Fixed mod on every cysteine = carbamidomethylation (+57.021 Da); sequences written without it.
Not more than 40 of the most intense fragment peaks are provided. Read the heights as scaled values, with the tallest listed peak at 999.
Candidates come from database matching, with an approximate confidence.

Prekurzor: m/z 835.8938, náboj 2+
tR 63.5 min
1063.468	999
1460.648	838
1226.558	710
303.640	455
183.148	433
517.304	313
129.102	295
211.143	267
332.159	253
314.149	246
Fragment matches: y1-H2O (129.102), a2 (183.148), b2 (211.143), PSF-H2O internal (314.149), PSF internal (332.159), y4 (517.304), y10 (1226.558), y12 (1460.648)
First choice: LPSFYSNETDLQEK [0.60]
Observed mass: 1669.773 Da

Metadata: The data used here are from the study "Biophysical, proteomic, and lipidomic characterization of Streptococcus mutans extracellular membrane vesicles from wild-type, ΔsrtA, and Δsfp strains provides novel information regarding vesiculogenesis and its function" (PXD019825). This one is from Streptococcus mutans serotype C. Sample conditions: material: cytoplasmic membrane; medium: Terleckyj defined medium; genotype: sfp deletion. enzyme=trypsin. Analysis was carried out on Q Exactive HF.